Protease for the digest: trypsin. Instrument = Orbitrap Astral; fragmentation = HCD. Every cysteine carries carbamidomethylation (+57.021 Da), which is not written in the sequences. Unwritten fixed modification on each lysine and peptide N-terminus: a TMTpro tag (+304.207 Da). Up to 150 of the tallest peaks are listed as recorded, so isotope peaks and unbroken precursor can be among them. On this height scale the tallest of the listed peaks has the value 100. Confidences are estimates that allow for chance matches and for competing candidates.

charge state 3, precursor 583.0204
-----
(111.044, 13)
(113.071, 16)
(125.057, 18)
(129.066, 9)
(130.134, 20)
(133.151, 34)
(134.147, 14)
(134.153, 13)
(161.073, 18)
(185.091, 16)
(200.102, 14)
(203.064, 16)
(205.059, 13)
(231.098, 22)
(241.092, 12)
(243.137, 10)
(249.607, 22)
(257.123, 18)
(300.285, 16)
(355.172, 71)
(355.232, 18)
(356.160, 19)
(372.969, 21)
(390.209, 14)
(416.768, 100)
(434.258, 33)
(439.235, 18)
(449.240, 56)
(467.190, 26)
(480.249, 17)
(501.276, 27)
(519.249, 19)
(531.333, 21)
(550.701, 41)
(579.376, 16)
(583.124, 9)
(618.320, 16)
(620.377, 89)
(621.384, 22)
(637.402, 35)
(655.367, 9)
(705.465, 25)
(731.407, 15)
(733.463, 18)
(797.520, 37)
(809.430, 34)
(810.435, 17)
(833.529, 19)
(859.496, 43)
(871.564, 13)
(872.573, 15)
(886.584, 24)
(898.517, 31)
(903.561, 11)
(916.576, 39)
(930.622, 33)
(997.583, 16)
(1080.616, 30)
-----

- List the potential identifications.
  MIALVALLVEQSR
Confidence: 99%

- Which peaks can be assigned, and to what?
  130.134 → reporter
133.151 → reporter
134.147 → reporter
134.153 → reporter
390.209 → y3
519.249 → y4
531.333 → b2-H2O
618.320 → y5
620.377 → b3
621.384 → b3 M+1
705.465 → a4
731.407 → y6
733.463 → b4
898.517 → y8-NH3
903.561 → b6
997.583 → y9-NH3

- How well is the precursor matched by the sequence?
  The m/z calculates to 583.0205, so the error is -0.3 ppm.

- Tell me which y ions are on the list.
  y3, y4, y5 and y6.

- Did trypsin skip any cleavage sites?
  None.

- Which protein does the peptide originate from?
  Ubiquitin carboxyl-terminal hydrolase 34 (USP34, Q70CQ2), residues 2517 to 2529.